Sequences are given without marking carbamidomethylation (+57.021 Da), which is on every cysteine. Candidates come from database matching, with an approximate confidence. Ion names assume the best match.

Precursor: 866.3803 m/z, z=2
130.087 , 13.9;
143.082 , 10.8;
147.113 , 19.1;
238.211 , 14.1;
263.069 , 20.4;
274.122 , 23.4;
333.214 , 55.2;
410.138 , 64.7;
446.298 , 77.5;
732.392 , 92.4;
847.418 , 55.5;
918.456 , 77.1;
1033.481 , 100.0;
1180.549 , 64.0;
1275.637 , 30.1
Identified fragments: 147.113: y1; 333.214: y3; 446.298: y4; 732.392: y8; 847.418: y9; 918.456: y10; 1033.481: y11; 1180.549: y12; 143.082: b2; 130.087: y1-NH3; 263.069: int(DM[+15.9949]); 410.138: int(FDM[+15.9949])
Putative peptide: AAFDM[+15.9949]FDADGGGDISVK
Estimated confidence: firm
Modifications: oxidation on M5
Formula: C74H110N18O28S
Monoisotopic mass: 1730.7458 Da
Share of listed intensity explained: 91%
Backbone bonds with an ion: 9 of 16
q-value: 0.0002
Taxon: Mus musculus
Residues whose order the peaks leave open: F3-M5, G10-D13, S15-V16

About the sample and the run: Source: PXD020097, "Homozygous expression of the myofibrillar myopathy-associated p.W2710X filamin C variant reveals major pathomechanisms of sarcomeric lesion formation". The sample under study is from Mus musculus. Recorded for this sample: material: soleus muscle fiber sarcoplasm, laser-microdissected; extract: tryptic digest. Enzyme: trypsin. The experiment used Q Exactive as its mass spectrometer.